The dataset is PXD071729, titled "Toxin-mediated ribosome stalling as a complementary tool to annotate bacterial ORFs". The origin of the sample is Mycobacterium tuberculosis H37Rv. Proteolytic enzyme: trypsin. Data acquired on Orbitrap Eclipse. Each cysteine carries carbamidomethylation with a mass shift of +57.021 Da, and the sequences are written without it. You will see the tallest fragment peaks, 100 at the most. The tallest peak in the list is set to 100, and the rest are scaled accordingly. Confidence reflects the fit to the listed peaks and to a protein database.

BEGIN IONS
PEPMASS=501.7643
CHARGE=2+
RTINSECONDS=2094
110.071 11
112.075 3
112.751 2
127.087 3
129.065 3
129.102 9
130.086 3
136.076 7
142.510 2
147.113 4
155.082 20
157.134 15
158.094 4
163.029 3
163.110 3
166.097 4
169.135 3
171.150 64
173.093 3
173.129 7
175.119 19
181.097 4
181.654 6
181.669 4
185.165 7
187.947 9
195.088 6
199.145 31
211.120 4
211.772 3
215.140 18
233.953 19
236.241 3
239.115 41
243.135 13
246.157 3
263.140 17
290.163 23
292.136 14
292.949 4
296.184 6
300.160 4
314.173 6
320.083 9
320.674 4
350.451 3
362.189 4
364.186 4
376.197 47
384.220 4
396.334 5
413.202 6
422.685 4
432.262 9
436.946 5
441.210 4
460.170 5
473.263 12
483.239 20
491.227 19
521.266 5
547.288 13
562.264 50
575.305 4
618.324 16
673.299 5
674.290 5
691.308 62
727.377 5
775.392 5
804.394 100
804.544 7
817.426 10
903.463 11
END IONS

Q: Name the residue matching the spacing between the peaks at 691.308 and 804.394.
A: Subtraction gives 113.086, which matches the residue mass of leucine or isoleucine (L/I) (113.084).

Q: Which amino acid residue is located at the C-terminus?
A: That is arginine (R).

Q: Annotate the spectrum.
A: {"158.094": "y1-NH3", "171.150": "a2", "175.119": "y1", "199.145": "b2", "215.140": "int(IE-CO)", "243.135": "int(IE)", "314.173": "int(IEA)", "376.197": "y4", "491.227": "y5", "562.264": "y6", "673.299": "y7-H2O", "691.308": "y7", "804.394": "y8", "903.463": "y9"}

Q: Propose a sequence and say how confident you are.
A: VVIEADGGSR
Match confidence: firm, 99%